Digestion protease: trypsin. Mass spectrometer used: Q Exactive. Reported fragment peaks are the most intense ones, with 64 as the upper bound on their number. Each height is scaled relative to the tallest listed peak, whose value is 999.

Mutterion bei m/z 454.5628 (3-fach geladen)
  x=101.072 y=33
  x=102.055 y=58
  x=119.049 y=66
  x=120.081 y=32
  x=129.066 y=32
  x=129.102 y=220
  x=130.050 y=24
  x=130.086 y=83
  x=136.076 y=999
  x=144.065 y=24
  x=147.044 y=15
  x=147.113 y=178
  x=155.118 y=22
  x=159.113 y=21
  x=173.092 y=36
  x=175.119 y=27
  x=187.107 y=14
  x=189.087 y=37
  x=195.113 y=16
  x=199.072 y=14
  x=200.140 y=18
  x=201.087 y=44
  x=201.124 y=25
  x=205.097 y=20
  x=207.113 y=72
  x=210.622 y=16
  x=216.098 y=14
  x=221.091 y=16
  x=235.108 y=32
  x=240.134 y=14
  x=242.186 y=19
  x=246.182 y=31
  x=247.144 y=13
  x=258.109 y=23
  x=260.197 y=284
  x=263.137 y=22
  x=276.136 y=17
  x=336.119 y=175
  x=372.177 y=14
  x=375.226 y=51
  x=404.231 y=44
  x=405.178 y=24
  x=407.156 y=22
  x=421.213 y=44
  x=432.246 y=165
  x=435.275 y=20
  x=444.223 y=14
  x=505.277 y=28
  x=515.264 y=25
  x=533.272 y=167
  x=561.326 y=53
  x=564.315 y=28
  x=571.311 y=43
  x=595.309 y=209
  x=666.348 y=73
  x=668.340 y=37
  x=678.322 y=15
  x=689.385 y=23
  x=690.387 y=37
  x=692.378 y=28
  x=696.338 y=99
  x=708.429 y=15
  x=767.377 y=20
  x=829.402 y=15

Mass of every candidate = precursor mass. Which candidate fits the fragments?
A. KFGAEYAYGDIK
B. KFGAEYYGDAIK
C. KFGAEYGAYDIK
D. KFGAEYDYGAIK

A, namely KFGAEYAYGDIK. Matched b and y ion counts: 11 for A, 7 for B, 8 for C and 7 for D.

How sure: almost certain
Marked peaks: imm. Y 136.08 | y2+ 260.20 | y1-H2O+ 129.10 | y5+ 595.31 | y1+ 147.11 | int YGD 336.12 | b5+ 533.27 | y4+ 432.25 | b6+ 696.34 | y1-NH3+ 130.09 | y6+ 666.35 | int YA-CO 207.11 | imm. E 102.06 | y3+ 375.23 | int AE 201.09 | b4+ 404.23 | a6+ 668.34 | int AE-CO 173.09 | int GA-CO 101.07 | int GA 129.07 | int YA 235.11 | imm. F 120.08 | a5+ 505.28 | b5-H2O+ 515.26 | int FGAE 405.18 | int GAE 258.11 | int AYGD 407.16 | b7+ 767.38 | int FG 205.10 | y2-H2O+ 242.19 | int FGA 276.14 | int YG 221.09 | b6-H2O+ 678.32 | y7+ 829.40